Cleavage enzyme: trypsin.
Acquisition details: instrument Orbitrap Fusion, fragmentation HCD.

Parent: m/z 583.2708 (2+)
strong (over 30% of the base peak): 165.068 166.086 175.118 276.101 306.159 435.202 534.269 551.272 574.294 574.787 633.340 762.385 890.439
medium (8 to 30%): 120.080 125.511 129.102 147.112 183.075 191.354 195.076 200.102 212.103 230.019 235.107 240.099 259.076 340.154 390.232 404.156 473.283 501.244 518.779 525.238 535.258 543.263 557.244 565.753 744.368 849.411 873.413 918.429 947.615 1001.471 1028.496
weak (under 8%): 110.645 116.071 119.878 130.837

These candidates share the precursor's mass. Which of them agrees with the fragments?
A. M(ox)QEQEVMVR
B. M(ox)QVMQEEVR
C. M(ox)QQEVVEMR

C - M(ox)QQEVVEMR. Matching b and y ions: 4 for A, 3 for B and 9 for C.

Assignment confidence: 0.99
Fragment annotation:
175.118  y1
212.103  b2-CH4SO
259.076  b2-NH3
276.101  b2
306.159  y2
404.156  b3
435.202  y3
501.244  y8-NH3²⁺
534.269  y4
551.272  precursor-CH4SO²⁺
633.340  y5
744.368  y6-H2O
762.385  y6
873.413  y7-NH3
890.439  y7
1001.471  y8-NH3